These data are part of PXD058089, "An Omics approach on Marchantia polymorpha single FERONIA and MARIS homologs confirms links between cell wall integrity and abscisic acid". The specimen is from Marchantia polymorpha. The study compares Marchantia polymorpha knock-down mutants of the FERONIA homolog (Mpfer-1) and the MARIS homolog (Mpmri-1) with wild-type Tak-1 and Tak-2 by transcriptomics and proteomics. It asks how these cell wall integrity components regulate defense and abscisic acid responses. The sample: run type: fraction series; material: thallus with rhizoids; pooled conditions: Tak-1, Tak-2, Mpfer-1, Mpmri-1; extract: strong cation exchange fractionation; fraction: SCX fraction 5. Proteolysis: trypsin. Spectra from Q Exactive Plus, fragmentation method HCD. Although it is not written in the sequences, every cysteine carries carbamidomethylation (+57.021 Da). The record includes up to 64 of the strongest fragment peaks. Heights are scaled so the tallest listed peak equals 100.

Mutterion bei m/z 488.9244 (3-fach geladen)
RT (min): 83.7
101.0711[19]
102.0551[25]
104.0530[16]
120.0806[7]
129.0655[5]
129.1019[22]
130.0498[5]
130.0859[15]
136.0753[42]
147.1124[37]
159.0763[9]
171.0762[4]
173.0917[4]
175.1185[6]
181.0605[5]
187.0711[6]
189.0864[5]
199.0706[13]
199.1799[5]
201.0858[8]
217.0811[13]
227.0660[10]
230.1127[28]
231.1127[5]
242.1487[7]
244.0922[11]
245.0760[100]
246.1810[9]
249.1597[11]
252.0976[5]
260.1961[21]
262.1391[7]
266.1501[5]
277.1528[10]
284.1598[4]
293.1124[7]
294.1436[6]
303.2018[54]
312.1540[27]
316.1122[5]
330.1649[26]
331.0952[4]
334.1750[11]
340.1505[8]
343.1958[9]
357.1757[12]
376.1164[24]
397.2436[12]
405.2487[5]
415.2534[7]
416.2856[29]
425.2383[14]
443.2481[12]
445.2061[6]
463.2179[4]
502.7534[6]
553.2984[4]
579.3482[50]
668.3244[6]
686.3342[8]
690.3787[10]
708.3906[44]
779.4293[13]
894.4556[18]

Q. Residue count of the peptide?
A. A total of 13 residues.

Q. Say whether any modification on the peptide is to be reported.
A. No, none.

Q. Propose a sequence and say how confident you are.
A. ESLLQDAEYIGVK (0.99)

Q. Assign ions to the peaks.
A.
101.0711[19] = imm. Q
102.0551[25] = a1
104.0530[16] = ?
120.0806[7] = ?
129.0655[5] = ?
129.1019[22] = y1-18
130.0498[5] = ?
130.0859[15] = y1-17
136.0753[42] = imm. Y
147.1124[37] = y1
159.0763[9] = DA-28 internal
171.0762[4] = ?
173.0917[4] = AE-28 internal
175.1185[6] = ?
181.0605[5] = ?
187.0711[6] = DA internal
189.0864[5] = a2
199.0706[13] = b2-18
199.1799[5] = ?
201.0858[8] = AE internal
217.0811[13] = b2
227.0660[10] = ?
230.1127[28] = ?
231.1127[5] = ?
242.1487[7] = LQ internal
244.0922[11] = QD internal
245.0760[100] = ?
246.1810[9] = y2
249.1597[11] = YI-28 internal
252.0976[5] = ?
260.1961[21] = ?
262.1391[7] = ?
266.1501[5] = ?
277.1528[10] = YI internal
284.1598[4] = ?
293.1124[7] = EY internal
294.1436[6] = ?
303.2018[54] = y3
312.1540[27] = b3-18
316.1122[5] = DAE internal
330.1649[26] = b3
331.0952[4] = ?
334.1750[11] = YIG internal
340.1505[8] = ?
343.1958[9] = ?
357.1757[12] = LQD internal
376.1164[24] = ?
397.2436[12] = ?
405.2487[5] = ?
415.2534[7] = a4
416.2856[29] = y4
425.2383[14] = b4-18
443.2481[12] = b4
445.2061[6] = ?
463.2179[4] = EYIG internal
502.7534[6] = y9-18^2
553.2984[4] = b5-18
579.3482[50] = y5
668.3244[6] = b6-18
686.3342[8] = b6
690.3787[10] = y6-18
708.3906[44] = y6
779.4293[13] = y7
894.4556[18] = y8

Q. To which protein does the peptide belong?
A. Malic enzyme (Mp_7g17310, A0AAF6C0Q8), residues 664 to 676; the same sequence is also encoded elsewhere (other genes: 1).